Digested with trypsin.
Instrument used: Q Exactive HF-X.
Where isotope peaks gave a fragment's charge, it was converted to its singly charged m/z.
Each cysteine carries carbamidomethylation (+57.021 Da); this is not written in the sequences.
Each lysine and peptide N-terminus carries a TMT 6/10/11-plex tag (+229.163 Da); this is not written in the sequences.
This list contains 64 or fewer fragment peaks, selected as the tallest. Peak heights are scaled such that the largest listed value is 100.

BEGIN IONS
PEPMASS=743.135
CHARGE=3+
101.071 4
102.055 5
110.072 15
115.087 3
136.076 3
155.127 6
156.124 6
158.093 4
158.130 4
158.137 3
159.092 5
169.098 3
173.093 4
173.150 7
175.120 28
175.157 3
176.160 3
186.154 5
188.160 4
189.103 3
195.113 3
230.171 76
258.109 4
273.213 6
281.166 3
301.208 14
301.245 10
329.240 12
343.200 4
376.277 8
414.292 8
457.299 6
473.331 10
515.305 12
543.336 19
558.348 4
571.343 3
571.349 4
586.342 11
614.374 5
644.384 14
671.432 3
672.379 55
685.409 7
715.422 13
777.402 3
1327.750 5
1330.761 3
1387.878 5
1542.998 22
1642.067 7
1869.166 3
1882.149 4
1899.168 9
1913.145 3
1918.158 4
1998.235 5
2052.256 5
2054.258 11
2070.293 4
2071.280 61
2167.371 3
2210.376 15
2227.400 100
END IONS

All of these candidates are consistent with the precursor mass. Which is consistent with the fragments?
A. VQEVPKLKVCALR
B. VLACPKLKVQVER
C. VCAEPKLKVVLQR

VQEVPKLKVCALR, choice A. Series b and y, matched ions: 9 for A, 3 for B and 3 for C.

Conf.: 99%
Explained peaks: 101.071 is imm Q; 102.055 is imm E; 158.093 is y1-NH3; 175.120 is y1; 230.171 is tag ion; 301.245 is a1; 329.240 is b1; 457.299 is b2; 558.348 is a3; 586.342 is b3; 685.409 is b4; 1542.998 is y9; 1642.067 is y10; 1869.166 is b10; 1882.149 is y12-NH3; 1899.168 is y12; 2227.400 is p